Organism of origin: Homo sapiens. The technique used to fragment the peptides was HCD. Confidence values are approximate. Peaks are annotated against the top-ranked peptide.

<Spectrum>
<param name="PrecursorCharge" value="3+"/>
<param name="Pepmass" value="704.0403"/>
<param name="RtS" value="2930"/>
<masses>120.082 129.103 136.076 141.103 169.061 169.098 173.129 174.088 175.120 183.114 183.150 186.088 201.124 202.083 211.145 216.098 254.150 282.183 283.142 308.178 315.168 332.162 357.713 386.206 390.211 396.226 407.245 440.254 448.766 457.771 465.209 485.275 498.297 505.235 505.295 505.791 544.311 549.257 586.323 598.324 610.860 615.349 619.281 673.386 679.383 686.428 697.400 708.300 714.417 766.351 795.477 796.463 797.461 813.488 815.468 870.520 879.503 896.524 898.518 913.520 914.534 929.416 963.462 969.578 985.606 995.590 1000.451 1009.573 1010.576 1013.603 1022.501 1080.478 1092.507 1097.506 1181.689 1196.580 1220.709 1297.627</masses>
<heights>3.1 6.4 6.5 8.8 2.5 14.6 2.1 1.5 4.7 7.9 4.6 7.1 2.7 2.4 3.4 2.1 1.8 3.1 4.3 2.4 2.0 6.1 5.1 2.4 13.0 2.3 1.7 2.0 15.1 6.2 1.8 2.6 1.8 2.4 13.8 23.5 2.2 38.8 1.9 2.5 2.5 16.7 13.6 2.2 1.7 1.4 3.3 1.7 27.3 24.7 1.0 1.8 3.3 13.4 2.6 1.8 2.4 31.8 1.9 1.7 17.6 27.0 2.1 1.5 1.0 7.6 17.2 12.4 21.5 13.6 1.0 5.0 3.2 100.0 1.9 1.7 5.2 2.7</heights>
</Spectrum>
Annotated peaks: y1+ +R 175.120, y3+ +SQ 390.211, y4+ +D 505.235, y5+ +N 619.281, y6+ +F 766.351, y7+ +Y 929.416, y7++ 465.209, y8+ +A 1000.451, y9+ +P 1097.506, y9++ 549.257, y10+ +V 1196.580, y11+ +T 1297.627, b5+ 544.311, b6+ +A 615.349, b6++ 308.178, b7+ +V 714.417, b7++ 357.713, b8+ +V 813.488, b8++ 407.245, b9+ +T 914.534, b9++ 457.771, b10+ +V 1013.603, b12+ +PA 1181.689, y9-NH3+ 1080.478, b6-NH3+ 598.324, b8-H2O+ 795.477, b8-NH3+ 796.463, b9-H2O+ 896.524, b9-H2O++ 448.766, b10-H2O+ 995.590, b10-H2O++ 498.297, a10+ 985.606, int(PA-CO) 141.103, int(PA) 169.098, int(TV-CO) 173.129, int(TV-H2O) 183.114, int(NA) 186.088, int(TV) 201.124, int(TN) 216.098, int(VTN) 315.168, int(PAY) 332.162, int(VTNA) 386.206, int(PAYFND) 708.300, imm F 120.082, imm Y 136.076
Peptide matches:
* KTVTNAVVTVPAYFNDSQR | almost certain, 99%
PTMs: none; Molecular formula: C93H148N26O30; Theoretical neutral mass: 2109.0855 Da; Bond coverage: 13 of 18; Protein: Heat shock cognate 71 kDa protein (HSPA8, P11142); Location: 137-155; Neutral mass: 2109.099 Da